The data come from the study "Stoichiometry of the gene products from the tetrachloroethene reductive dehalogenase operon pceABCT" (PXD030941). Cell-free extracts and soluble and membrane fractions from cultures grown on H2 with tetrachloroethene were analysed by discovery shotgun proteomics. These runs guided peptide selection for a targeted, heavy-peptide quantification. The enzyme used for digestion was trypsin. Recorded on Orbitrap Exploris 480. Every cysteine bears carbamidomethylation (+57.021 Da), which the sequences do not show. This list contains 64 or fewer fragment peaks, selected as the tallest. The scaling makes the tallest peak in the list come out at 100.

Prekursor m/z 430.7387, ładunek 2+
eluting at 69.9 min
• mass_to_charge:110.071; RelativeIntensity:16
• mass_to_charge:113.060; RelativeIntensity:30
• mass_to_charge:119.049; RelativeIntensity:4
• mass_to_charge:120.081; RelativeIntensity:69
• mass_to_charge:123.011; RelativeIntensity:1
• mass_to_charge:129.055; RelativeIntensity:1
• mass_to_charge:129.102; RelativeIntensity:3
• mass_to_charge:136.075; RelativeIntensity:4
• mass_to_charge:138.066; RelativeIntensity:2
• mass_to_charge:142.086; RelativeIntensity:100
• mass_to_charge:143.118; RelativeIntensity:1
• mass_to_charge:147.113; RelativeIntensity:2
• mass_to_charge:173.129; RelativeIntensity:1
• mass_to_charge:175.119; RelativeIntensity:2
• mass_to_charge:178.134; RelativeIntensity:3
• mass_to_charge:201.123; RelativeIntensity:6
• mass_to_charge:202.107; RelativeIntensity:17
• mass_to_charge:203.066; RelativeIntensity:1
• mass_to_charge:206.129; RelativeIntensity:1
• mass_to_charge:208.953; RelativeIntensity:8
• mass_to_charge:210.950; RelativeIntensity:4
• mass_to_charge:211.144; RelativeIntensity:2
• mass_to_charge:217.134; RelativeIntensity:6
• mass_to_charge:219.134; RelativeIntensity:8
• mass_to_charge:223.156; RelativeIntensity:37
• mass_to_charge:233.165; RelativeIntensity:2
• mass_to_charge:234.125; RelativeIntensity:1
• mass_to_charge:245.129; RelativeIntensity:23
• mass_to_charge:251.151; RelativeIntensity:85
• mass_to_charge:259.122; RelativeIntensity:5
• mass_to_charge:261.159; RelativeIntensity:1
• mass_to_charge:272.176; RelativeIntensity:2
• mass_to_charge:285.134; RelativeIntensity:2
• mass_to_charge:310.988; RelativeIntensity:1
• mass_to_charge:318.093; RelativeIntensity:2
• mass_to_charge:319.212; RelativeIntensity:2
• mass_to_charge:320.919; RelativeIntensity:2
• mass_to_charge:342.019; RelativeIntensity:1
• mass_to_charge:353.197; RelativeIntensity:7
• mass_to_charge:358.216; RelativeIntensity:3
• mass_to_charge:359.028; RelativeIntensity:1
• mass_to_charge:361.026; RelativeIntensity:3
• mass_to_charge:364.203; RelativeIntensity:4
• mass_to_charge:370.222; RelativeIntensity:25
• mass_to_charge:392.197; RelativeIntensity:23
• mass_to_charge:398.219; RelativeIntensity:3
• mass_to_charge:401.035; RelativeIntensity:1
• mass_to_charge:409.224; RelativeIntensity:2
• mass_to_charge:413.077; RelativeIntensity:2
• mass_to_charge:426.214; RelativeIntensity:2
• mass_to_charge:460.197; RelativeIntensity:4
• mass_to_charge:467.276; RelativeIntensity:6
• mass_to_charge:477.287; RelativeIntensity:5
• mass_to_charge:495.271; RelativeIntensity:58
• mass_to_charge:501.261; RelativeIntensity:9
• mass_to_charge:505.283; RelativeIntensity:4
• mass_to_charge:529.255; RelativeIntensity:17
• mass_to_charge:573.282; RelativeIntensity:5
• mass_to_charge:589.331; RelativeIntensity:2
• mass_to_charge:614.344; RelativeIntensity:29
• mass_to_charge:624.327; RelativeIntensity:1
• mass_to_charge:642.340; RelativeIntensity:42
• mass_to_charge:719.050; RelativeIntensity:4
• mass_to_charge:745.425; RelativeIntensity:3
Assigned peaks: 219.134: y2 +LS; 251.151: b2 +HL; 495.271: b4 +PF; 642.340: b5 +F; 201.123: y2-H2O; 624.327: b5-H2O; 223.156: a2; 467.276: a4; 614.344: a5; 211.144: int. LP; 217.134: int. PF-CO; 233.165: int. FL-CO; 245.129: int. PF; 261.159: int. FL; 392.197: int. PFF; 505.283: int. LPFF; 110.071: H immonium; 120.081: F immonium
Top candidate: HLPFFLS, 75% or anything else, 25%
Measured neutral mass: 859.463 Da